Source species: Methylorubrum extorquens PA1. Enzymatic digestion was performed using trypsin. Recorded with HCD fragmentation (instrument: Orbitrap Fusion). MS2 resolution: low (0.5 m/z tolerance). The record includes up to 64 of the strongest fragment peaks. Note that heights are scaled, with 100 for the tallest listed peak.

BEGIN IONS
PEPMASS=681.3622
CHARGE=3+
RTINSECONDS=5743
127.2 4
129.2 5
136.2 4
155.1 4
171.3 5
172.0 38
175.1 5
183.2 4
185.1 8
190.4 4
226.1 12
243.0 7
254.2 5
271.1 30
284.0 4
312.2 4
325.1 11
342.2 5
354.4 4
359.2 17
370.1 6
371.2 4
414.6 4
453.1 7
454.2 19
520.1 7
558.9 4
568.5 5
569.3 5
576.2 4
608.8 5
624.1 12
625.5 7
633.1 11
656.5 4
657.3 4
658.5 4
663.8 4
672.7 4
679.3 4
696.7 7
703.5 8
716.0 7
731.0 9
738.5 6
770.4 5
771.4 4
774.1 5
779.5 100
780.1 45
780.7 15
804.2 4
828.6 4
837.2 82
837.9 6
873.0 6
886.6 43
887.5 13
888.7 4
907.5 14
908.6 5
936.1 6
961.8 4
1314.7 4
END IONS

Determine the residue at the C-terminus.
The residue is arginine (R).

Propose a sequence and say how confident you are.
GNVVDPVDLIDRFGADALR
P(correct): 99%

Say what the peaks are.
175.1 is y1 | 359.2 is y3 | 624.1 is y11++ | 731.0 is y13++ | 779.5 is y14++ | 837.2 is y15++ | 886.6 is y16++ | 936.1 is y17++ | 172.0 is b2 | 271.1 is b3 | 370.1 is b4 | 569.3 is b11++

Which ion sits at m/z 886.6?
m/z 886.6 corresponds to y16++, i.e. the last 16 residues (VDPVDLIDRFGADALR), charge 2+.

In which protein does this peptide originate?
Valine--tRNA ligase (valS, A0AAX3WGP4), residues 554 to 572.

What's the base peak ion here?
m/z: 779.5 | Ion: y14++ | Description: the last 14 residues (PVDLIDRFGADALR), charge 2+

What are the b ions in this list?
b2, b3, b4 and b11.